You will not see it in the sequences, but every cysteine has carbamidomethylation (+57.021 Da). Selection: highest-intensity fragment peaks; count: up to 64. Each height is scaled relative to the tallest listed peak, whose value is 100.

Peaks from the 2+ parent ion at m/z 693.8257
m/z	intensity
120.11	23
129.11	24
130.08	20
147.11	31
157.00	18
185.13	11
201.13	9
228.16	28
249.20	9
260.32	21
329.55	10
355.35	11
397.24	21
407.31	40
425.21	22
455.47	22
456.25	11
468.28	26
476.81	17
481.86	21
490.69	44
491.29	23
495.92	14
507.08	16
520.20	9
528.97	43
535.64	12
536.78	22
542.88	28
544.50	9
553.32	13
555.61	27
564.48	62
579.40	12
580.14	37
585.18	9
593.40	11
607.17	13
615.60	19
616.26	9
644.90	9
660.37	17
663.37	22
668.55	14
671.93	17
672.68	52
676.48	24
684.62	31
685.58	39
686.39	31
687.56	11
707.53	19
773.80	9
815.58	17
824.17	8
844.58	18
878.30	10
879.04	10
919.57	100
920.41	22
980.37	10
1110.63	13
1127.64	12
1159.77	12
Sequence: (carb)-GTEHPDYHFIK (favoured)
Ions assigned:
120.11 → imm F
129.11 → y1-H2O
147.11 → y1
260.32 → y2
407.31 → y3
468.28 → b4
490.69 → b8^2
528.97 → y8^2
544.50 → y4
564.48 → b9^2
593.40 → y9^2
684.62 → p-H2O^2
707.53 → y5
919.57 → y7
920.41 → y7 iso1
980.37 → b8
1127.64 → b9

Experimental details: The sample under study is from Methylorubrum extorquens PA1. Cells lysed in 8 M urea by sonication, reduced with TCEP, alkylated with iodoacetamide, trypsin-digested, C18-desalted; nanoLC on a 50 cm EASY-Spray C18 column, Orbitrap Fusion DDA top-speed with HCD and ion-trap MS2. Experimental condition: strain: PA1; material: bacterial cells. Enzyme: trypsin. The spectra come from Orbitrap Fusion, and fragmentation was by HCD. The fragment scans are low resolution (about ±0.5 m/z).